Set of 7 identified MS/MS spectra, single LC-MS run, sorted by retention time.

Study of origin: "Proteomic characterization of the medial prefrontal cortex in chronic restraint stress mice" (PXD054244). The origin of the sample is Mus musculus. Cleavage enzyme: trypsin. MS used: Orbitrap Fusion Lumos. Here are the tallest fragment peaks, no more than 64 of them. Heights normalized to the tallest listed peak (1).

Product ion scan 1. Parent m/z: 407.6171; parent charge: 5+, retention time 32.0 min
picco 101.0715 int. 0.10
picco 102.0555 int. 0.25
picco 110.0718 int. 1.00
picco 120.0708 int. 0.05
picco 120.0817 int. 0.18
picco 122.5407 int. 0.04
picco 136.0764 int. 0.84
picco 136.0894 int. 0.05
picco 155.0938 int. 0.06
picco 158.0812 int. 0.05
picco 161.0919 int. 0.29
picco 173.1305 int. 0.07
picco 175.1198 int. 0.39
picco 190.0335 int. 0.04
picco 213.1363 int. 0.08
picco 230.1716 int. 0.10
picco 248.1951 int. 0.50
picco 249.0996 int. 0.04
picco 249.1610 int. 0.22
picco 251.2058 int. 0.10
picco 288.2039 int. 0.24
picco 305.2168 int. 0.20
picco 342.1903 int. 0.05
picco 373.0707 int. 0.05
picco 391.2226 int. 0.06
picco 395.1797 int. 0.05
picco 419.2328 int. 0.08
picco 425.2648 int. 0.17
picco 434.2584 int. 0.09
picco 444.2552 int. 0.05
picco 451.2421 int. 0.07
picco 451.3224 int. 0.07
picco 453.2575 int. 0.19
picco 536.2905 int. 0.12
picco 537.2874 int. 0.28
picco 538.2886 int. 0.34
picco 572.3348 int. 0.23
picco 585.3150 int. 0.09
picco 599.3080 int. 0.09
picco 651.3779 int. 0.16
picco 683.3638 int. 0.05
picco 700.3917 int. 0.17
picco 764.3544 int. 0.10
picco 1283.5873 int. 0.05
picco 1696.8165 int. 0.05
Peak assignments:
| m/z | ion |
|---|---|
| 175.1198 | y1 |
| 288.2039 | y2 |
| 425.2648 | y3 |
| 213.1363 | y3(2+) |
| 572.3348 | y4 |
| 700.3917 | y5 |
| 419.2328 | y6(2+) |
| 434.2584 | b1 |
| 453.2575 | b5(2+) |
| 599.3080 | b7(2+) |
| 136.0894 | y2-NH3(2+) |
| 683.3638 | y5-NH3 |
| 342.1903 | y5-NH3(2+) |
| 444.2552 | b5-H2O(2+) |
| 101.0715 | immonium Q |
| 102.0555 | immonium E |
| 110.0718 | immonium H |
| 120.0817 | immonium F |
| 136.0764 | immonium Y |
| 305.2168 | tag ion |
What it could be: {"[TMTpro]-ETVRDYEHQFHLR": "99%"}
Theoretical neutral mass: 2033.0404 Da
Matched intensity: 60%
From protein: Rab GTPase-binding effector protein 1 (Rabep1, O35551)

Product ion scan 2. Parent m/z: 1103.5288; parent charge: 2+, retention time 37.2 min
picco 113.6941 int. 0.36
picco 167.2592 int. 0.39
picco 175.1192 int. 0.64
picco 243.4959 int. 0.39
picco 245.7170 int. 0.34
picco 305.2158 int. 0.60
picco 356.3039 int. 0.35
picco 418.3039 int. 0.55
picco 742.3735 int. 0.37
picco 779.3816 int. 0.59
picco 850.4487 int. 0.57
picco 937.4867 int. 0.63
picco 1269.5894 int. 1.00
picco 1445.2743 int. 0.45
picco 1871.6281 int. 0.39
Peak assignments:
| m/z | ion |
|---|---|
| 175.1192 | y1 |
| 779.3816 | y6 |
| 1269.5894 | y10 |
| 418.3039 | b1 |
| 850.4487 | b5 |
| 937.4867 | b6 |
| 305.2158 | tag ion |
What it could be: {"[TMTpro]-LSC[Carbamidomethyl]GQSPYTETTSWER": "90%"}
Theoretical neutral mass: 2205.0333 Da
Matched intensity: 60%
From protein: RAS protein activator like 2 (Rasal2, E9PW37)

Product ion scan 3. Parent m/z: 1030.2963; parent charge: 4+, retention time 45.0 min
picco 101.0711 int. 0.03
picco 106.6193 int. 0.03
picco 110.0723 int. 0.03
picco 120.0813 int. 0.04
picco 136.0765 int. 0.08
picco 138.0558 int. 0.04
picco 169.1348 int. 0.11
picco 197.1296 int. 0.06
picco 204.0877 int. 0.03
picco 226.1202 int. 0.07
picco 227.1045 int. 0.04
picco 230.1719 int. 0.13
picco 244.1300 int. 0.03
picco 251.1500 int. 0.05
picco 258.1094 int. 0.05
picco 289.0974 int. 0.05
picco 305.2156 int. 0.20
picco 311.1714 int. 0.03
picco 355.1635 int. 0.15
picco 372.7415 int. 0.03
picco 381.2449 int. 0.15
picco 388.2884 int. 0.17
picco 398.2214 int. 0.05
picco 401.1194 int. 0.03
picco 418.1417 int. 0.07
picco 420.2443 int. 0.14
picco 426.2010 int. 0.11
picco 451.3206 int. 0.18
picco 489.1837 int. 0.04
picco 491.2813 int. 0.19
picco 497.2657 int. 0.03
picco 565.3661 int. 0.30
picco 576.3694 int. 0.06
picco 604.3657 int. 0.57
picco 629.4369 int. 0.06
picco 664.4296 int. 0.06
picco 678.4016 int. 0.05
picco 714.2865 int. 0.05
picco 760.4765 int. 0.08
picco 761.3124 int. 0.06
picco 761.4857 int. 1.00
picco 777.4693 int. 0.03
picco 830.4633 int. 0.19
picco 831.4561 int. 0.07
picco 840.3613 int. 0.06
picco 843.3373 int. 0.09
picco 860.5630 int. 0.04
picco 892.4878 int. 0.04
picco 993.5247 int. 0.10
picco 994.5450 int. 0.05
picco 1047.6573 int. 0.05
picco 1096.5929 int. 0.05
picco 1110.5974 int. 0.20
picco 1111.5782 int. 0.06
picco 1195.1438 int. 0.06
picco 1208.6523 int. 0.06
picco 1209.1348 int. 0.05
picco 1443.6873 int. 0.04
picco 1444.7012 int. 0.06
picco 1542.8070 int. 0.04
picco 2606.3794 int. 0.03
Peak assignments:
| m/z | ion |
|---|---|
| 451.3206 | y1 |
| 565.3661 | y2 |
| 664.4296 | y3 |
| 761.4857 | y4 |
| 381.2449 | y4(2+) |
| 860.5630 | y5 |
| 892.4878 | y18(3+) |
| 420.2443 | b1 |
| 491.2813 | b2 |
| 604.3657 | b3 |
| 830.4633 | b5 |
| 993.5247 | b6 |
| 1443.6873 | b10 |
| 1110.5974 | b14(2+) |
| 1208.6523 | b16(2+) |
| 372.7415 | y4-NH3(2+) |
| 576.3694 | a3 |
| 169.1348 | int. PV-CO |
| 197.1296 | int. PV |
| 226.1202 | int. PQ |
| 227.1045 | int. PE |
| 258.1094 | int. QE |
| 289.0974 | int. C[Carbamidomethyl]Q |
| 311.1714 | int. PVN |
| 355.1635 | int. PQE |
| 418.1417 | int. C[Carbamidomethyl]QE |
| 426.2010 | int. PQEA |
| 629.4369 | int. K[TMTpro]PV |
| 714.2865 | int. PQEAC[Carbamidomethyl]Q |
| 760.4765 | int. MK[TMTpro]PV |
| 777.4693 | int. VNMK[TMTpro] |
| 101.0711 | immonium Q |
| 120.0813 | immonium F |
| 136.0765 | immonium Y |
| 305.2156 | tag ion |
| 1444.7012 | b10 13C |
What it could be: {"[TMTpro]-DALPEYSTFDVNMK[TMTpro]PVPQEAC[Carbamidomethyl]QEVPVNK[TMTpro]": "90%"}
Theoretical neutral mass: 4117.1322 Da
Matched intensity: 78%
From protein: Large ribosomal subunit protein bL19m (Mrpl19, Q9D338)

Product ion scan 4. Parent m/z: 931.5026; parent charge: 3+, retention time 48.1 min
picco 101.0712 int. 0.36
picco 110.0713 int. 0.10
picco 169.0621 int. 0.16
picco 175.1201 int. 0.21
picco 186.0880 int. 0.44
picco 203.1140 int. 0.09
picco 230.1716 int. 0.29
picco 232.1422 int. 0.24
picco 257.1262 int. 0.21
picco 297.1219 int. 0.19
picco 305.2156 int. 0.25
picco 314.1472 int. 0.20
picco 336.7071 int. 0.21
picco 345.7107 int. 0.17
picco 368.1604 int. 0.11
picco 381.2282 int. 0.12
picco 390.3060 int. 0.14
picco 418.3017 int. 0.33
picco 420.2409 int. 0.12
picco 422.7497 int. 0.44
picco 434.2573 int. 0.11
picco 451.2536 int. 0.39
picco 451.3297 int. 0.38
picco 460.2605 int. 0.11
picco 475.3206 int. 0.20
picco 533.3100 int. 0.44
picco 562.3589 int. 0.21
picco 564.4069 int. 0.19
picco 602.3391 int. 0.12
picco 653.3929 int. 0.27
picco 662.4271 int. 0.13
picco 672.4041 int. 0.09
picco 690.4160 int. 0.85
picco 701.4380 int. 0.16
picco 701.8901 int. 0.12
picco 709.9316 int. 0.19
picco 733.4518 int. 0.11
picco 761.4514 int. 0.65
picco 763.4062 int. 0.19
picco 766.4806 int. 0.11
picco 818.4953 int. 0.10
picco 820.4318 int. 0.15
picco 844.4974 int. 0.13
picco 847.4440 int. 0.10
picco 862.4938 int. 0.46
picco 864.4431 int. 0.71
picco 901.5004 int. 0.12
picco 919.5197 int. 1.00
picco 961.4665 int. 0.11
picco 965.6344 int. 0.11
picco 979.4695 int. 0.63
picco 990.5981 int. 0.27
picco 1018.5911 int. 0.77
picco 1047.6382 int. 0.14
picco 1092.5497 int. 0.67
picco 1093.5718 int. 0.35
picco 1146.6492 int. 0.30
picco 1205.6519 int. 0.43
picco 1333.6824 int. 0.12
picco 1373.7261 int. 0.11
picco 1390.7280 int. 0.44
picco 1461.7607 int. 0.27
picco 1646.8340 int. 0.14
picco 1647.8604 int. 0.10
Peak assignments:
| m/z | ion |
|---|---|
| 175.1201 | y1 |
| 232.1422 | y2 |
| 533.3100 | y5 |
| 763.4062 | y7 |
| 864.4431 | y8 |
| 979.4695 | y9 |
| 1092.5497 | y10 |
| 1205.6519 | y11 |
| 1333.6824 | y12 |
| 1390.7280 | y13 |
| 1461.7607 | y14 |
| 1646.8340 | y16 |
| 418.3017 | b1 |
| 475.3206 | b2 |
| 562.3589 | b3 |
| 690.4160 | b4 |
| 761.4514 | b5 |
| 862.4938 | b6 |
| 919.5197 | b7 |
| 1018.5911 | b8 |
| 1146.6492 | b9 |
| 961.4665 | y9-H2O |
| 672.4041 | b4-H2O |
| 844.4974 | b6-H2O |
| 901.5004 | b7-H2O |
| 390.3060 | a1 |
| 733.4518 | a5 |
| 990.5981 | a8 |
| 186.0880 | int. QG |
| 257.1262 | int. GQA |
| 314.1472 | int. QGQ |
| 101.0712 | immonium Q |
| 305.2156 | tag ion |
What it could be: {"[TMTpro]-LGSQATGVQGQAGQLLDTTESTLGR": "99%"}
Theoretical neutral mass: 2791.4637 Da
Matched intensity: 68%
From protein: Laminin subunit alpha-5 (Lama5, Q61001)

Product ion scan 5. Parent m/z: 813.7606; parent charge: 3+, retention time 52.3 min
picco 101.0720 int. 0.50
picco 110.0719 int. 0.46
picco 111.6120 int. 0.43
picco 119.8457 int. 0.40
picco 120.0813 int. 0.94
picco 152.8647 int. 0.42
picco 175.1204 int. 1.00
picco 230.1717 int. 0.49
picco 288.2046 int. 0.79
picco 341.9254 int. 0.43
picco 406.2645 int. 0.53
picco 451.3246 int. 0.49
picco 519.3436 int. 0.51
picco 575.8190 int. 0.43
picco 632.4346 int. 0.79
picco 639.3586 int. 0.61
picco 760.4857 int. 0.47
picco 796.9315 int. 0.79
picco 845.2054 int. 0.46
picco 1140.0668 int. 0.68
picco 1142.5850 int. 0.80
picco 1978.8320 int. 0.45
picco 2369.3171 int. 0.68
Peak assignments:
| m/z | ion |
|---|---|
| 175.1204 | y1 |
| 288.2046 | y2 |
| 406.2645 | b1 |
| 519.3436 | b2 |
| 632.4346 | b3 |
| 760.4857 | b4 |
| 1142.5850 | y9-NH3 |
| 101.0720 | immonium Q |
What it could be: {"[TMTpro]-TLLQMEEMESQIREEIR": "90%"}
Theoretical neutral mass: 2438.2470 Da
Matched intensity: 40%
From protein: Plexin-D1 (Plxnd1, Q3UH93)

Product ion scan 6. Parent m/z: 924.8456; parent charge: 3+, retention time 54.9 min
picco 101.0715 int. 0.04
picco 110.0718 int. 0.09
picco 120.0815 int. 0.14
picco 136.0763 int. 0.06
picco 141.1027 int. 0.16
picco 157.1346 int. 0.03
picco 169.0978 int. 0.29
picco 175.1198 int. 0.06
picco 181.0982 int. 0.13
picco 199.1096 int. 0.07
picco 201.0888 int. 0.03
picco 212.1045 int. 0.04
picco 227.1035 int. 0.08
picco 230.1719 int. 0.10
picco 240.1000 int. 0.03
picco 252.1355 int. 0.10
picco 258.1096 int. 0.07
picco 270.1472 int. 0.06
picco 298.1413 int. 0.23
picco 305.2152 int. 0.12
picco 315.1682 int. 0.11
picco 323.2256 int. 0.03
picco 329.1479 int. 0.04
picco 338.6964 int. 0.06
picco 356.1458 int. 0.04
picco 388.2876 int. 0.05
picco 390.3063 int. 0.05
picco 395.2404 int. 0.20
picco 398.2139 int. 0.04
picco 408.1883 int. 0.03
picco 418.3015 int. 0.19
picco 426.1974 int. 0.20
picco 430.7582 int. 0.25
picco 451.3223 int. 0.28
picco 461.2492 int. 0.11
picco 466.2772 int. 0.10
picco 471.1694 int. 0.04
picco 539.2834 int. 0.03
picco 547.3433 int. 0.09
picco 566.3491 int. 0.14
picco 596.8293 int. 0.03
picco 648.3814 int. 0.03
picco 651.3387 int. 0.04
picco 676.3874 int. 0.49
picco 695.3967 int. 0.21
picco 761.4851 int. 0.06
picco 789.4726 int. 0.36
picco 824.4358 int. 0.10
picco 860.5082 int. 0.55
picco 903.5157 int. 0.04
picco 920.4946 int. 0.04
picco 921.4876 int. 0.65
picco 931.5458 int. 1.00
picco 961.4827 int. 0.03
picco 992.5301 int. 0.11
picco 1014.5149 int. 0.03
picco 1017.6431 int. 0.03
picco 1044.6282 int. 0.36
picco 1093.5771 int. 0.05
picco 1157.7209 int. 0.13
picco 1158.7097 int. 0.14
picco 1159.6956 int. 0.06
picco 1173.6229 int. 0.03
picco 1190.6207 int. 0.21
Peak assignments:
| m/z | ion |
|---|---|
| 451.3223 | y1 |
| 566.3491 | y2 |
| 695.3967 | y3 |
| 824.4358 | y4 |
| 921.4876 | y5 |
| 461.2492 | y5(2+) |
| 992.5301 | y6 |
| 1093.5771 | y7 |
| 1190.6207 | y8 |
| 418.3015 | b1 |
| 547.3433 | b2 |
| 676.3874 | b3 |
| 789.4726 | b4 |
| 860.5082 | b5 |
| 931.5458 | b6 |
| 1044.6282 | b7 |
| 1157.7209 | b8 |
| 651.3387 | y9-NH3(2+) |
| 390.3063 | a1 |
| 141.1027 | int. PA-CO |
| 169.0978 | int. PA |
| 181.0982 | int. PT-H2O |
| 199.1096 | int. PT |
| 201.0888 | int. AE |
| 227.1035 | int. PE |
| 240.1000 | int. EQ-H2O |
| 252.1355 | int. PTA-H2O |
| 258.1096 | int. EQ |
| 270.1472 | int. PTA |
| 298.1413 | int. PAE |
| 329.1479 | int. AEQ |
| 356.1458 | int. PEE |
| 426.1974 | int. PAEQ |
| 101.0715 | immonium Q |
| 305.2152 | tag ion |
What it could be: {"[TMTpro]-IEELAAILPAEQPTAPEEDK[TMTpro]": "99%"}
Theoretical neutral mass: 2771.5090 Da
Matched intensity: 77%
From protein: (E3-independent) E2 ubiquitin-conjugating enzyme UBE2O (Ube2o, Q6ZPJ3)

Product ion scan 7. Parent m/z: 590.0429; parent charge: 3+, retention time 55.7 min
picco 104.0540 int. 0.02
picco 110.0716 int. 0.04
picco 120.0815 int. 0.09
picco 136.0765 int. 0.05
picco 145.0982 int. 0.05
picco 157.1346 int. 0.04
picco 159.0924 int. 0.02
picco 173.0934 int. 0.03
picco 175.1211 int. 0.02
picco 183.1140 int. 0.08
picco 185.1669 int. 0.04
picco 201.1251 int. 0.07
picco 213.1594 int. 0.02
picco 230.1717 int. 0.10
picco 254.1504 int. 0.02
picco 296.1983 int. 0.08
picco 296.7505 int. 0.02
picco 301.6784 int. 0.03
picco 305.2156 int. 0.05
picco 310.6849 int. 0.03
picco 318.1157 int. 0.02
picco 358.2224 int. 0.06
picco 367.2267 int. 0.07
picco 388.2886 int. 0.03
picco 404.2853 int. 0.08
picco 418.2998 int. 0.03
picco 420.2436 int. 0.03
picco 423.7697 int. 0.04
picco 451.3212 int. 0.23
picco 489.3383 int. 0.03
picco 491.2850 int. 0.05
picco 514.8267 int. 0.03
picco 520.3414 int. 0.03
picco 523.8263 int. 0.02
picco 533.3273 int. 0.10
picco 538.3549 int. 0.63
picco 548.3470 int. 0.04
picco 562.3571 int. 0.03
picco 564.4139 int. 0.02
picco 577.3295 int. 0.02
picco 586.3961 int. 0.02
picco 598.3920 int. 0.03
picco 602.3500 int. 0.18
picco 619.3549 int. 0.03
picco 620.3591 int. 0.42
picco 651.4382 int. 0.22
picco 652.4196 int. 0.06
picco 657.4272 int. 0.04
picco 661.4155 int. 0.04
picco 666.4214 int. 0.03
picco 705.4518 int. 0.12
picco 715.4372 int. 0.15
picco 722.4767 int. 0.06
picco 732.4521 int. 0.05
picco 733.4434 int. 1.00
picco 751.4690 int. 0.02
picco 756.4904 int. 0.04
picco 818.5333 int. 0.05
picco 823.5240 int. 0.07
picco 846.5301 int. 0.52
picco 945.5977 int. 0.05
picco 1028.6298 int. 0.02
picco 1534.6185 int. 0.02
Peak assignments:
| m/z | ion |
|---|---|
| 451.3212 | y1 |
| 538.3549 | y2 |
| 651.4382 | y3 |
| 722.4767 | y4 |
| 823.5240 | y5 |
| 404.2853 | b1 |
| 533.3273 | b2 |
| 620.3591 | b3 |
| 733.4434 | b4 |
| 846.5301 | b5 |
| 945.5977 | b6 |
| 520.3414 | y2-H2O |
| 705.4518 | y4-NH3 |
| 602.3500 | b3-H2O |
| 715.4372 | b4-H2O |
| 1028.6298 | b7-H2O |
| 818.5333 | a5 |
| 145.0982 | int. TA-CO |
| 173.0934 | int. TA |
| 183.1140 | int. SL-H2O |
| 185.1669 | int. LV-CO |
| 201.1251 | int. SL |
| 213.1594 | int. LV |
| 305.2156 | tag ion |
What it could be: {"[TMTpro]-VESLLVTAISK[TMTpro]": "99%"}
Theoretical neutral mass: 1767.1003 Da
Matched intensity: 75%
From protein: ATP-dependent RNA helicase DHX15 (Dhx15, O35286)